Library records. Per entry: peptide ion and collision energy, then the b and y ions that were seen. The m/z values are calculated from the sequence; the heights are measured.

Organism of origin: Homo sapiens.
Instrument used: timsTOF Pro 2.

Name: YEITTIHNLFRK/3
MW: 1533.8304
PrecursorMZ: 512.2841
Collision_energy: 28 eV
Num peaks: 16
293.1132 533 b2
406.1973 151 b3
407.7378 872 y6 2+
450.2823 394 y3
464.2798 478 y7 2+
507.2449 509 b4
514.8036 781 y8 2+
563.3664 303 y4
565.3275 787 y9 2+
621.8695 993 y10 2+
677.4093 932 y5
686.3908 999 y11 2+
814.4683 357 y6
927.5523 497 y7
1028.6000 297 y8
1129.6477 303 y9

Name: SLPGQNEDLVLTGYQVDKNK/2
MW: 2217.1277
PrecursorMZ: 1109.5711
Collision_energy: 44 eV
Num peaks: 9
504.2776 786 y4
726.3417 917 b7
731.4046 884 y6
951.4894 999 y8
1052.5371 999 y9
1053.5211 491 b10
1165.6212 557 y10
1377.7737 377 y12
1615.7963 770 b15

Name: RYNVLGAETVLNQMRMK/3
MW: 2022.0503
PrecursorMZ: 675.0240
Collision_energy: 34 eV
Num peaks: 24
352.1979 542 b6 2+
404.2018 635 y6 2+
434.2544 119 y3
460.7439 525 y7 2+
502.7616 643 b9 2+
533.2831 457 b4
560.8019 381 y9 2+
565.2949 999 y4
646.3671 787 b5
660.8417 508 y11 2+
665.8593 440 b12 2+
693.3535 305 y5
703.3886 500 b6
729.8886 940 b13 2+
774.4257 567 b7
807.3964 923 y6
903.4683 119 b8
920.4805 737 y7
1004.5160 457 b9
1019.5489 500 y8
1103.5844 195 b10
1120.5966 237 y9
1249.6392 466 y10
1377.6978 390 y12

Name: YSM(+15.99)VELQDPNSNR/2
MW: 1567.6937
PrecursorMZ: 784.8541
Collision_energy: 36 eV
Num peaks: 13
289.1619 966 y2
376.1939 733 y3
398.1380 788 b3
497.2065 999 b4
587.2896 655 y5
626.2490 511 b5
702.3165 843 y6
739.3331 122 b6
830.3751 266 y7
943.4592 888 y8
982.4186 100 b8
1072.5018 477 y9
1171.5702 733 y10

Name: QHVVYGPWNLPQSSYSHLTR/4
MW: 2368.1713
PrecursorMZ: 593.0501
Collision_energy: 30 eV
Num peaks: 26
266.1248 338 b2
365.1932 218 b3
388.7061 931 y6 2+
389.2507 668 y3
432.2221 819 y7 2+
464.2616 368 b4
526.3096 398 y4
539.7675 999 y9 2+
541.2643 654 b9 2+
588.2938 608 y10 2+
597.8063 646 b10 2+
613.3416 511 y5
627.3250 300 b5
644.8359 714 y11 2+
684.3464 481 b6
776.4050 255 y6
781.3992 353 b7
863.4370 83 y7
922.4418 631 b16 2+
950.4690 451 y8
953.4658 766 y16 2+
967.4785 443 b8
1078.5276 496 y9
1081.5214 173 b9
1175.5803 330 y10
1194.6055 390 b10

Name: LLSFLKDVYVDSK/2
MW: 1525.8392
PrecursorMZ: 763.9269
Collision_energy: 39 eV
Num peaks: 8
227.1754 999 b2
314.2074 999 b3
461.2758 467 b4
574.3599 403 b5
953.4938 935 y8
1066.5779 790 y9
1213.6464 500 y10
1300.6783 451 y11

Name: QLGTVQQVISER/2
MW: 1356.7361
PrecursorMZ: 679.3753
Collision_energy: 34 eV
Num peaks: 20
242.1499 132 b2
299.1714 52 b3
304.1616 11 y2
391.1936 475 y3
400.2191 164 b4
499.2875 109 b5
504.2776 564 y4
603.3461 481 y5
627.3461 171 b6
731.4046 615 y6
755.4046 77 b7
854.4730 12 b8
859.4632 999 y7
958.5316 402 y8
967.5571 27 b9
1054.5891 46 b10
1059.5793 128 y9
1116.6007 617 y10
1183.6317 11 b11
1229.6848 91 y11

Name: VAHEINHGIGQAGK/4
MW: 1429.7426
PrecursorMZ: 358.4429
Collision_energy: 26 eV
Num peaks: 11
401.2037 999 b7 2+
429.7145 846 b8 2+
437.2143 776 b4
460.2514 635 y5
550.2984 705 b5
573.3355 717 y6
614.3151 811 b12 2+
630.3569 247 y7
664.3413 917 b6
767.4159 623 y8
858.4217 494 b8

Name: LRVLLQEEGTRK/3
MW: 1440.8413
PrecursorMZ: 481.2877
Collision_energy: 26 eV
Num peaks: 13
369.2609 475 b3
404.2616 229 y3
426.7687 802 b7 2+
461.2831 639 y4
482.3449 532 b4
586.8353 393 y10 2+
590.3256 925 y5
595.4290 778 b5
719.3682 999 y6
723.4875 704 b6
847.4268 459 y7
852.5302 360 b7
981.5728 639 b8

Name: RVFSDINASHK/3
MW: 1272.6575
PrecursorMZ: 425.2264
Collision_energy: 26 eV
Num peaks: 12
284.1717 351 y2
371.2037 497 y3
403.2452 271 b3
442.2408 678 y4
490.2773 316 b4
556.2838 788 y5
605.3042 999 b5
669.3679 266 y6
718.3882 261 b6
784.3948 246 y7
832.4312 256 b7
871.4268 186 y8

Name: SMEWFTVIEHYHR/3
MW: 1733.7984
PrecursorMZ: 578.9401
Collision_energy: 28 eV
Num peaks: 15
348.1224 599 b3
427.7170 952 y6 2+
475.2412 611 y3
477.2512 823 y7 2+
527.7751 999 y8 2+
534.2017 681 b4
601.3093 670 y9 2+
612.3001 799 y4
694.3489 881 y10 2+
741.3427 388 y5
758.8702 976 y11 2+
854.4268 670 y6
953.4952 118 y7
1054.5428 917 y8
1201.6113 458 y9

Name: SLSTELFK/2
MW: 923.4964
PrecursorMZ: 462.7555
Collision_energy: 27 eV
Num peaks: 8
288.1554 16 b3
294.1812 18 y2
407.2653 49 y3
518.2457 31 b5
536.3079 43 y4
637.3555 138 y5
724.3876 999 y6
837.4716 27 y7